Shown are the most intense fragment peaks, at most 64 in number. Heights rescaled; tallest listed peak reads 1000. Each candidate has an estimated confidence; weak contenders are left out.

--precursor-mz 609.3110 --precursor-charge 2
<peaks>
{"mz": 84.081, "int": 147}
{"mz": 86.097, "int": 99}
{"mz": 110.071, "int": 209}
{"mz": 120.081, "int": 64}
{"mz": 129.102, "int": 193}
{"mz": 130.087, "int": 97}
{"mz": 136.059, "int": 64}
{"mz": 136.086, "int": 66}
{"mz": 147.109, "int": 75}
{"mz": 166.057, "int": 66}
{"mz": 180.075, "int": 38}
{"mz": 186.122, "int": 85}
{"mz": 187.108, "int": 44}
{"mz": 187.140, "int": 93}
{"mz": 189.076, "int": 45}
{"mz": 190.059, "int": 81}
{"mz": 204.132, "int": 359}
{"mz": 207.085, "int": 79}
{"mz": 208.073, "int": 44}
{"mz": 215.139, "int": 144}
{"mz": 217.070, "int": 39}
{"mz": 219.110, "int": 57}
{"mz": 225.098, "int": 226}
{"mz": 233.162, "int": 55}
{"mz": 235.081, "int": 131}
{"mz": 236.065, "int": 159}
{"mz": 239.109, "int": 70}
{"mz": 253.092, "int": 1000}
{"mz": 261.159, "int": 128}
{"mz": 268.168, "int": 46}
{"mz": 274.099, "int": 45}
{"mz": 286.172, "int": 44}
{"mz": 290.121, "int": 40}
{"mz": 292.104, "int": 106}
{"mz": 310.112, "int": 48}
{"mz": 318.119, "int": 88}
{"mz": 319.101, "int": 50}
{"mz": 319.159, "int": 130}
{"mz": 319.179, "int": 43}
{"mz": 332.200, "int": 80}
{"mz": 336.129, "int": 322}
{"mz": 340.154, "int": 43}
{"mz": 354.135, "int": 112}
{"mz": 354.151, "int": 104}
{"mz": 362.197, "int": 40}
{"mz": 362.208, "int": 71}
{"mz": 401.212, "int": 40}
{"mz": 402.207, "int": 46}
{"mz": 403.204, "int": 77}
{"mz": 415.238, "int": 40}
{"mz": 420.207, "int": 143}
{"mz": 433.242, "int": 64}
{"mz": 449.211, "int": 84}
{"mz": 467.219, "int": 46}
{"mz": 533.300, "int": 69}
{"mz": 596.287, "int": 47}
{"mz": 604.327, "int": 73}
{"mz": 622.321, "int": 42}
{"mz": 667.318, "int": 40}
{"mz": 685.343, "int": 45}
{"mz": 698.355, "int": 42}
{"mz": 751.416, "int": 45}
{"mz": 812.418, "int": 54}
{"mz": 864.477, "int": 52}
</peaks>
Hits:
  DHTLFALTDGK - 99%
Modified residues: none
Formula: C54H84N14O18
Monoisotopic mass: 1216.6088 Da
Precursor mass error: -1.1 ppm
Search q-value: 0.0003
Source protein: Large ribosomal subunit protein bL27 (rpmA, A6TEK4)
Taxon: Klebsiella pneumoniae
Residues whose order the peaks leave open: D1-H2
Annotation: 253.092 is b2+, 204.132 is y2+, 336.129 is b3-H2O+, 225.098 is a2+, 110.071 is imm H, 129.102 is y1-H2O+, 84.081 is imm K-NH3, 215.139 is int TL, 420.207 is y4+, 235.081 is b2-H2O+, 319.159 is y3+, 261.159 is int LF, 354.135 is b3+, 86.097 is imm L/I, 130.087 is y1-NH3+, 186.122 is y2-H2O+, 449.211 is b4-H2O+, 147.109 is y1+, 604.327 is y6+, 362.208 is int TLF, 533.300 is y5+, 433.242 is int TLFA, 120.081 is imm F, 219.110 is int FA, 233.162 is int LF-CO, 864.477 is y8+, 596.287 is b5-H2O+, 467.219 is b4+, 187.108 is y2-NH3+, 286.172 is int ALT, 667.318 is b6-H2O+

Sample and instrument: Organism: Klebsiella pneumoniae. Experimental condition: extract: phosphopeptide enrichment. Digested with trypsin. Spectrometer: TripleTOF 5600.